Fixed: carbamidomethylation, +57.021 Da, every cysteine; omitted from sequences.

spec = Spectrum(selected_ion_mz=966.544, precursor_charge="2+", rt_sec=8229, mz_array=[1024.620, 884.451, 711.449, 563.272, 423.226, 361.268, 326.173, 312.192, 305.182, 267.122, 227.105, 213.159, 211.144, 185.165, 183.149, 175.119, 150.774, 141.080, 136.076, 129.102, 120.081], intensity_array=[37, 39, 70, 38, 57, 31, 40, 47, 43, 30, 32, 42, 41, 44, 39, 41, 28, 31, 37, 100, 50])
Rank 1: KIPPEVLASLHAIEESAK - toss-up
Observed mass: 1931.073 Da
Peak assignments: 129.102 -> y1-H2O, 305.182 -> y3, 563.272 -> y5, 884.451 -> y8

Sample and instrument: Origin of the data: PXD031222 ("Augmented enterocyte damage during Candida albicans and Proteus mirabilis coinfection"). The study's record names Candida albicans and Proteus mirabilis HI4320. Recorded for this sample: strain: HI4320; medium: KBM cell culture medium; treatment: none (unconditioned medium); time: 5 h. Peptides were generated by digestion with trypsin. Acquisition instrument: Q Exactive HF.